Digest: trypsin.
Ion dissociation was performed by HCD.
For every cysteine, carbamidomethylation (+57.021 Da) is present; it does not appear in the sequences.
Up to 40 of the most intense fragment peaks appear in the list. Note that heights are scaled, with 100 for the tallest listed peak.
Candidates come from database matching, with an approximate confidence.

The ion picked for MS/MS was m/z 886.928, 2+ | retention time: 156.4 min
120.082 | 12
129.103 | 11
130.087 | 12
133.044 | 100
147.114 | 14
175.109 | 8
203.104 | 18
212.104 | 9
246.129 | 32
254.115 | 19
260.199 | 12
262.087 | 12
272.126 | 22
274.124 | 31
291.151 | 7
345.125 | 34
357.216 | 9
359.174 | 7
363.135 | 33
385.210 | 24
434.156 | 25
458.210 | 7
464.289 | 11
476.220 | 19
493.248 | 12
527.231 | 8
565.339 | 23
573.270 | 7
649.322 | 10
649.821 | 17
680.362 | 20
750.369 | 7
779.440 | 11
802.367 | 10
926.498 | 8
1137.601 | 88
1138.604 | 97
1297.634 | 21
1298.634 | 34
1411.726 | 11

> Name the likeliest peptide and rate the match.
TTCLCPNFVN[Deamidated]TGFIK, probability 0.99

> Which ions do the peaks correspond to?
120.08 (Imm-F), 129.10 (y(1)-H2O), 130.09 (y(1)-NH3), 133.04 (Imm-C(cam)), 147.11 (y(1)), 175.11 (a(2)), 203.10 (b(2)), 212.10 (int(PN)), 246.13 (int(CL-CO)), 260.20 (y(2)), 262.09 (int(TC)), 274.12 (int(CL)), 345.13 (b(3)-H2O), 359.17 (int(PNF)), 363.14 (b(3)), 434.16 (int(CLC)), 458.21 (b(4)-H2O), 464.29 (y(4)), 476.22 (b(4)), 565.34 (y(5)), 573.27 (int(PNFVN[Deamidated])), 649.32 (y(11) 2+), 680.36 (y(6)), 779.44 (y(7)), 926.50 (y(8)), 1137.60 (y(10)), 1138.60 (y(10) M+1), 1297.63 (y(11)), 1298.63 (y(11) M+1)

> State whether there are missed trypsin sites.
No missed sites.

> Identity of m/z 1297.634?
The peak at m/z 1297.634 is assigned to y(11), which represents the last 11 residues (CPNFVNTGFIK), charge 1+.

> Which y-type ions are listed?
y1, y2, y4, y5, y6, y7, y8, y10 and y11.